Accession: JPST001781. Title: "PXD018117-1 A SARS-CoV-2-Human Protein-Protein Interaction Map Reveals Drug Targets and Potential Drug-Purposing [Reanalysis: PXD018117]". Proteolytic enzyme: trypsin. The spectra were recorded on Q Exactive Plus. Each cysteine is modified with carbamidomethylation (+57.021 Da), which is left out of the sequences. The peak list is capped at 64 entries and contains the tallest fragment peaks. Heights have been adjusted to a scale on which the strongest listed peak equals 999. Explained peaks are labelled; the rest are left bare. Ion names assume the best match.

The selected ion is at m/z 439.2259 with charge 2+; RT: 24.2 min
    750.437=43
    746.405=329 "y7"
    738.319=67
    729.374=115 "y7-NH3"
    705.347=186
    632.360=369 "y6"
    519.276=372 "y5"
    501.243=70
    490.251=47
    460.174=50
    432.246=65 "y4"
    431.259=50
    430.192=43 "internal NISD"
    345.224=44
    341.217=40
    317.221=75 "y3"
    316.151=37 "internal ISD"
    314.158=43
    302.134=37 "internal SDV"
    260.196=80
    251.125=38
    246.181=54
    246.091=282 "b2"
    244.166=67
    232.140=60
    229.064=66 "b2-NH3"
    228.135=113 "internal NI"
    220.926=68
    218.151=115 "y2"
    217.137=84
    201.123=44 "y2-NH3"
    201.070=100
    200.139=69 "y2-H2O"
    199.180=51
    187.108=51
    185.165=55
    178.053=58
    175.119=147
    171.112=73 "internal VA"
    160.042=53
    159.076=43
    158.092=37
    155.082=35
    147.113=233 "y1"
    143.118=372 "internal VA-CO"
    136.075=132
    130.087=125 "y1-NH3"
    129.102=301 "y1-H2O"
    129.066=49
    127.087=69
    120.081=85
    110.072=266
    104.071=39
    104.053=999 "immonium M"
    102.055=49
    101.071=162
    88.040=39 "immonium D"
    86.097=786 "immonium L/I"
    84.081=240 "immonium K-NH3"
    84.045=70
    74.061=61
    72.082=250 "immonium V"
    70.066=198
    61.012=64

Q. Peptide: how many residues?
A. 8 residues long.

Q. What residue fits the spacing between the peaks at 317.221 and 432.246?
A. The peaks are 115.025 apart, matching aspartate (D) with residue mass 115.027.

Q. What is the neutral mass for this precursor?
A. 876.437 Da, obtained as 2 × (m/z − 1.00728).

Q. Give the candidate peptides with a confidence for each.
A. MNISDVAK, probability 99%

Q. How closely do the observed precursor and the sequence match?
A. The deviation from the calculated m/z of 439.2260 is -0.3 ppm.

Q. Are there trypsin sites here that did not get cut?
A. None present.

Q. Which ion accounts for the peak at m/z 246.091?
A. m/z 246.091 corresponds to b2, i.e. the first 2 residues (MN), charge 1+.